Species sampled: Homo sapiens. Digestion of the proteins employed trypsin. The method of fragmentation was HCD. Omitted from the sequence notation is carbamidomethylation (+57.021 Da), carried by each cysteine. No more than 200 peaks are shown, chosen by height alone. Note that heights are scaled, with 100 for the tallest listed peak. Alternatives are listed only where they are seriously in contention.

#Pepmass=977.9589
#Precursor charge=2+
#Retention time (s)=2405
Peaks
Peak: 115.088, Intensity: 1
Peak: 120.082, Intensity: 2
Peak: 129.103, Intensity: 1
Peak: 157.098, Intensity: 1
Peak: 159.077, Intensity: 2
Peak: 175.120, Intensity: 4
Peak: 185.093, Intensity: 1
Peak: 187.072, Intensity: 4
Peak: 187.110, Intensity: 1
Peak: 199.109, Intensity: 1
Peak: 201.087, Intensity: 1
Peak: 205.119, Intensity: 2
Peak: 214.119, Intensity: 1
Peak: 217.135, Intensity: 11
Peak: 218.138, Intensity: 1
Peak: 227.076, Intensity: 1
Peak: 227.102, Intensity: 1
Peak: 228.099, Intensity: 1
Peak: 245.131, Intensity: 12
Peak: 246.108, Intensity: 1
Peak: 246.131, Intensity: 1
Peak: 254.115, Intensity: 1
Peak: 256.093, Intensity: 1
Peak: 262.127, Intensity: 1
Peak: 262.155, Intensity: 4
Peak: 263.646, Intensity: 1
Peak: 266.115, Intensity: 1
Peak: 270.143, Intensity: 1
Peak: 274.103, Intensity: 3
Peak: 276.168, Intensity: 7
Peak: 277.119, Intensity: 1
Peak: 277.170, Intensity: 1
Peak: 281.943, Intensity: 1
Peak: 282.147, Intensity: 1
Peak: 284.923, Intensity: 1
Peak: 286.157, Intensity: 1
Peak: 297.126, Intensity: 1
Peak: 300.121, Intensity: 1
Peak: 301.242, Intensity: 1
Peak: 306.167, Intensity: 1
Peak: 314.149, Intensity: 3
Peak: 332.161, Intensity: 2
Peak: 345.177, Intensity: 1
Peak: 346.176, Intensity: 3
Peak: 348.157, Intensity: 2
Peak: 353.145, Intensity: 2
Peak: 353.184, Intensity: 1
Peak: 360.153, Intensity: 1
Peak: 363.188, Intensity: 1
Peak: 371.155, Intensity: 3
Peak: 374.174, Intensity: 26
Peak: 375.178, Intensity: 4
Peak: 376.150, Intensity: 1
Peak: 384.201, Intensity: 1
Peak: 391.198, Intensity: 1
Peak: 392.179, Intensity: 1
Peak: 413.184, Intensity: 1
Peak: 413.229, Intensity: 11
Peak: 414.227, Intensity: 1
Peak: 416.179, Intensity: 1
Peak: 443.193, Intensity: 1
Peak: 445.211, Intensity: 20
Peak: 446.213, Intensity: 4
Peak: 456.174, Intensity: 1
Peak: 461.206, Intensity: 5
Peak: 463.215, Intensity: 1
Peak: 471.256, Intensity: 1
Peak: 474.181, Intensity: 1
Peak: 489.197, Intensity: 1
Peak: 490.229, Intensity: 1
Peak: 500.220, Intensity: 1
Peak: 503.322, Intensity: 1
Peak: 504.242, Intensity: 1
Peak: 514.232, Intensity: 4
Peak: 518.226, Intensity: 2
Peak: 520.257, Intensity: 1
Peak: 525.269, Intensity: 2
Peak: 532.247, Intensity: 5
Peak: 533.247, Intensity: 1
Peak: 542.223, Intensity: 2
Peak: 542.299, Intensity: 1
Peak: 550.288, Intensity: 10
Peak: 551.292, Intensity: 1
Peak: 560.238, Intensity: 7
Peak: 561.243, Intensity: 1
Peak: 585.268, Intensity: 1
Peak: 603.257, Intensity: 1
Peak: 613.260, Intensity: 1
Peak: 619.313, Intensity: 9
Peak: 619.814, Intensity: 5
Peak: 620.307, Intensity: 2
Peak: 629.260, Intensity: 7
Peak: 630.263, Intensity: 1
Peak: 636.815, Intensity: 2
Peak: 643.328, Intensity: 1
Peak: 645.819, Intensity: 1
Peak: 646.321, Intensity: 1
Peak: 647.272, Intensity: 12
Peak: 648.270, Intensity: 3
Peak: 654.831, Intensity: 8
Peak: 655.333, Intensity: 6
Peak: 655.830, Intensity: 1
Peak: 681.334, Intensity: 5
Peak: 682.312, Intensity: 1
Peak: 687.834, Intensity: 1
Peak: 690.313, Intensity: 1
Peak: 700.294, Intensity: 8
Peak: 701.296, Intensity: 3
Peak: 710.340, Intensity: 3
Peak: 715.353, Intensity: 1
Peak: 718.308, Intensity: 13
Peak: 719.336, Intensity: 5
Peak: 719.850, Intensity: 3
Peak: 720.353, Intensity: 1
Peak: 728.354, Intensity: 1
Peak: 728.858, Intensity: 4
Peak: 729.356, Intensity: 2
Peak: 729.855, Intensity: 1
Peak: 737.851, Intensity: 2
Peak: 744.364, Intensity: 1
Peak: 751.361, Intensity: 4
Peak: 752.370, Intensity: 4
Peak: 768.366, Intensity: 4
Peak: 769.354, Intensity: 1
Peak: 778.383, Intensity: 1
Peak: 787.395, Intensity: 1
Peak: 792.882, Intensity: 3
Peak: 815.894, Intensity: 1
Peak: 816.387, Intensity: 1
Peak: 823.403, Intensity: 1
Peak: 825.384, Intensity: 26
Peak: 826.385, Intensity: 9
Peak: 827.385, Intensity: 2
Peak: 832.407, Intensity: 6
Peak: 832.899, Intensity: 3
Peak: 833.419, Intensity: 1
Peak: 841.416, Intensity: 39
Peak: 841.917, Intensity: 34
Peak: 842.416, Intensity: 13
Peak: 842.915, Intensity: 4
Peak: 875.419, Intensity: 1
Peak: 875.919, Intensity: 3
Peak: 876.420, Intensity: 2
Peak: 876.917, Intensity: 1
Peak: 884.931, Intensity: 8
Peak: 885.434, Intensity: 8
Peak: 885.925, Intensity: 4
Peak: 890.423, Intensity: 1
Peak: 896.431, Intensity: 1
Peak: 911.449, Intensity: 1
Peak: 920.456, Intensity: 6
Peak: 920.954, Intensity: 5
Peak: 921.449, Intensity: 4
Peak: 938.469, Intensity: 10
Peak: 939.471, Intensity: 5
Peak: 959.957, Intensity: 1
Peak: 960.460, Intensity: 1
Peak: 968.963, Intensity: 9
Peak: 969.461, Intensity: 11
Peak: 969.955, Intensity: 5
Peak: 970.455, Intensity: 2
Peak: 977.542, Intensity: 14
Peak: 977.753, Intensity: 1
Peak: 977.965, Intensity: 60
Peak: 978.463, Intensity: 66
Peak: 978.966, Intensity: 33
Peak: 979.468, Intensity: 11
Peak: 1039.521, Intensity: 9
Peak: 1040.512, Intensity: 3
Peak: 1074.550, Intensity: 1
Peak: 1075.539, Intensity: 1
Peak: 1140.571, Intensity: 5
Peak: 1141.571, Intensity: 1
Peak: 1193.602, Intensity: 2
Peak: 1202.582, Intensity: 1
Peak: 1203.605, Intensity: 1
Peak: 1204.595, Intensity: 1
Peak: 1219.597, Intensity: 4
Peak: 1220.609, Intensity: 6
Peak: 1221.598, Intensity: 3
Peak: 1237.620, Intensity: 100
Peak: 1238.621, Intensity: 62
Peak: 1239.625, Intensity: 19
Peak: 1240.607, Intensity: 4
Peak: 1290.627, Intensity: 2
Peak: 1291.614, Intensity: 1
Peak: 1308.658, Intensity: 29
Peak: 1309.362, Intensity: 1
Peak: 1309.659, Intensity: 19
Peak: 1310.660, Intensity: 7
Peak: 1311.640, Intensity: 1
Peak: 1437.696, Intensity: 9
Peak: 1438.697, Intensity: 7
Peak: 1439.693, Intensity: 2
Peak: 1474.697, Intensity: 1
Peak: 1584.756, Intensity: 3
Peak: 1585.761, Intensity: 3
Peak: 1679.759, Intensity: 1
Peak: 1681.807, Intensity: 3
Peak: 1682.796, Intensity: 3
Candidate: DASPFEAPTTLGSMHHTR 99%
Mods: none
Formula: C83H127N25O28S
Matched intensity: 86%
Bonds covered: 17 of 17
Protein's organism: Homo sapiens
Order not fixed by the main ion series: none
Labelled peaks: 120.082 Imm-F | 157.098 int(SP-CO) | 159.077 a2 | 175.120 y1 | 185.093 int(SP) | 187.072 b2 | 199.109 int(PT) | 201.087 int(EA) | 217.135 int(PF-CO) | 218.138 int(PF-CO) iso1 | 245.131 int(PF) | 246.108 a3 | 246.131 int(PF) iso1 | 256.093 b3-H2O | 274.103 b3 | 276.168 y2 | 277.119 int(FE) | 277.170 y2 iso1 | 332.161 int(SPF) | 348.157 int(FEA) | 353.145 b4-H2O | 371.155 b4 | 374.174 int(PFE) | 375.178 int(PFE) iso1 | 413.229 y3 | 445.211 int(PFEA) | 446.213 int(PFEA) iso1 | 461.206 int(SPFE) | 500.220 b5-H2O | 518.226 b5 | 520.257 y9²⁺ | 550.288 y4 | 551.292 y4 iso1 | 619.313 y11²⁺ | 619.814 y11²⁺ iso1 | 629.260 b6-H2O | 630.263 b6-H2O iso1 | 645.819 y12-H2O²⁺ | 646.321 y12-H2O²⁺ iso1 | 647.272 b6 | 648.270 b6 iso1 | 654.831 y12²⁺ | 655.333 y12²⁺ iso1 | 655.830 y12²⁺ iso2 | 681.334 y5 | 690.313 a7 | 700.294 b7-H2O | 701.296 b7-H2O iso1 | 710.340 y13-H2O²⁺ | 718.308 b7 | 768.366 y6 | 792.882 y14²⁺ | 825.384 y7 | 826.385 y7 iso1 | 827.385 y7 iso2 | 832.407 y15-H2O²⁺ | 832.899 y15-NH3²⁺ | 841.416 y15²⁺ | 841.917 y15²⁺ iso1 | 842.416 y15²⁺ iso2 | 842.915 y15²⁺ iso3 | 875.919 y16-H2O²⁺ | 876.420 y16-H2O²⁺ iso1 | 876.917 y16-H2O²⁺ iso2 | 884.931 y16²⁺ | 885.434 y16²⁺ iso1 | 911.449 y17-H2O²⁺ | 920.456 y17²⁺ | 920.954 y17²⁺ iso1 | 921.449 y17²⁺ iso2 | 938.469 y8 | 939.471 y8 iso1 | 968.963 prec-H2O²⁺ | 969.461 prec-NH3²⁺ | 969.955 prec-NH3²⁺ iso1 | 970.455 prec-NH3²⁺ iso2 | 977.965 prec²⁺ | 978.463 prec²⁺ iso1 | 978.966 prec²⁺ iso2 | 979.468 prec²⁺ iso3 | 1039.521 y9 | 1140.571 y10 | 1141.571 y10 iso1 | 1219.597 y11-H2O | 1220.609 y11-NH3 | 1237.620 y11 | 1238.621 y11 iso1 | 1239.625 y11 iso2 | 1290.627 y12-H2O | 1291.614 y12-NH3 | 1308.658 y12 | 1309.659 y12 iso1 | 1310.660 y12 iso2 | 1437.696 y13 | 1438.697 y13 iso1 | 1439.693 y13 iso2 | 1584.756 y14 | 1585.761 y14 iso1 | 1679.759 b16 | 1681.807 y15